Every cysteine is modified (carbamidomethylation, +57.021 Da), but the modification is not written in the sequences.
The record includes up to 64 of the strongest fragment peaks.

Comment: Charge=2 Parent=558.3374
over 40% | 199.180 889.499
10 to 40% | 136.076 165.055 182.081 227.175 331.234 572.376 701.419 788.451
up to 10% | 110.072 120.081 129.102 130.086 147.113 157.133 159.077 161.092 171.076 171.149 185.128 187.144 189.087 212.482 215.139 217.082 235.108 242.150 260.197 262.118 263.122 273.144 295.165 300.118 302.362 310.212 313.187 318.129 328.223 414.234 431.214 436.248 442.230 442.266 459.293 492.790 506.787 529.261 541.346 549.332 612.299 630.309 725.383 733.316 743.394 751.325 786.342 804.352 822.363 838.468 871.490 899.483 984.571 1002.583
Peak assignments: 147.113 is y1 +K, 260.197 is y2 +L, 331.234 is y3 +A, 459.293 is y4 +Q, 572.376 is y5 +L, 701.419 is y6 +E, 788.451 is y7 +S, 889.499 is y8 +T, 1002.583 is y9 +L, 227.175 is b2 +LL, 328.223 is b3 +T, 129.102 is y1-H2O, 130.086 is y1-NH3, 442.266 is y4-NH3, 871.490 is y8-H2O, 436.248 is y8-H2O²⁺, 984.571 is y9-H2O, 492.790 is y9-H2O²⁺, 310.212 is b3-H2O, 838.468 is b8-H2O, 199.180 is a2, 549.332 is p-H2O²⁺, 157.133 is internal AL-CO, 161.092 is internal TS-CO, 171.076 is internal TS-H2O, 185.128 is internal AL, 187.144 is internal LT-CO, 189.087 is internal TS, 215.139 is internal LT, 217.082 is internal SE, 242.150 is internal LQ, 300.118 is internal TSE-H2O, 313.187 is internal LQA, 318.129 is internal TSE, 431.214 is internal LTSE, 442.230 is internal ELQA
Sequences that fit:
1) LLTSELQALK, high, 99%
Mods: none; Mass error: +0.4 ppm; Intensity explained: 70%; Cleavages seen: 9 of 9; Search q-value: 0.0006; Source protein: Acetyl-coenzyme A carboxylase carboxyl transferase subunit alpha (accA, Q5ZXE6); Position in protein: 286-295; Species: Legionella pneumophila; Precursor neutral mass: 1114.660 Da; Order taken from the database: none

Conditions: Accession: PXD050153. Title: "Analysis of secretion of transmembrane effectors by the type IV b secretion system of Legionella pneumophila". Sample from Legionella pneumophila. Digestion of the proteins employed trypsin. Instrument = Q Exactive; fragmentation = HCD.